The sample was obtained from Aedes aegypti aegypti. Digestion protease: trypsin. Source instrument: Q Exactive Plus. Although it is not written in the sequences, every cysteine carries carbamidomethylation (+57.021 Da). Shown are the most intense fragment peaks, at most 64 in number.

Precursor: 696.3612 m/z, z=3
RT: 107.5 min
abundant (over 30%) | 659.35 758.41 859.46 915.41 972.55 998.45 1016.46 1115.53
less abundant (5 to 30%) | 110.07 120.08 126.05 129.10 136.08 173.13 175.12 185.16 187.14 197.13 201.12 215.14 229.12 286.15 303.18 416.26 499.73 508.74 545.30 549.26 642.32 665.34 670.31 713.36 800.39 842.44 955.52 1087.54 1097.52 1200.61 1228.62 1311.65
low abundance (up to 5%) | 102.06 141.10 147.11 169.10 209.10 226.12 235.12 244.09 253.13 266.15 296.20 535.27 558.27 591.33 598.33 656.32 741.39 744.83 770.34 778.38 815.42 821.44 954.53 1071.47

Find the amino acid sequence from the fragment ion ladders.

With m/z 696.3612 and charge 3+, the precursor has a neutral mass of 2086.062 Da.

y ladder, starting at 19.018 for water plus a proton, read from the C-terminus:
y1 175.12: +156.10 = R
y2 303.18: +128.06 = Q
y3 416.26: +113.08 = L/I
y4 545.30: +129.04 = E
y5 659.35: +114.05 = N
y6 758.41: +99.06 = V
y7 859.46: +101.05 = T
y8 972.55: +113.09 = L/I
Gap between the last y ion and the whole peptide (MH+): 1114.52 = an unread stretch

Here is the b series, read from the N-terminus and starting from a proton (1.007):
b2 229.12: +228.11 = possibly D + L/I, or E + V, or M + P (order not shown)
b? 598.33: +369.21 = an unread stretch
b? 713.36: +115.03 = D
b? 800.39: +87.03 = S
b? 915.41: +115.02 = D
b? 1016.46: +101.05 = T
b? 1115.53: +99.07 = V
b? 1228.62: +113.09 = L/I

Sequence with mass gaps: [228.11][369.21]DSDTVLTVNELQR. L stands for leucine or isoleucine, which have the same mass.

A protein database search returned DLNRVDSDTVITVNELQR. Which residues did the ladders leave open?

Gap 228.11 -> DL (228.111)
Gap 369.21 -> NRV (369.212)
Peptide mass: 2086.065 Da (calculated).

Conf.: 0.99
Peaks accounted for:
175.12 → y1+
303.18 → y2+
416.26 → y3+
545.30 → y4+
659.35 → y5+
758.41 → y6+
859.46 → y7+
972.55 → y8+
229.12 → b2+
598.33 → b5+
713.36 → b6+
800.39 → b7+
915.41 → b8+
1016.46 → b9+
508.74 → b9++
1115.53 → b10+
558.27 → b10++
1228.62 → b11+
665.34 → b12++
286.15 → y2-NH3+
642.32 → y5-NH3+
741.39 → y6-NH3+
842.44 → y7-NH3+
954.53 → y8-H2O+
955.52 → y8-NH3+
998.45 → b9-H2O+
499.73 → b9-H2O++
1097.52 → b10-H2O+
549.26 → b10-H2O++
1311.65 → b12-H2O+
656.32 → b12-H2O++
201.12 → a2+
1087.54 → a10+
1200.61 → a11+
187.14 → internal IT-CO
197.13 → internal IT-H2O
215.14 → internal IT
244.09 → internal NE
102.06 → immonium E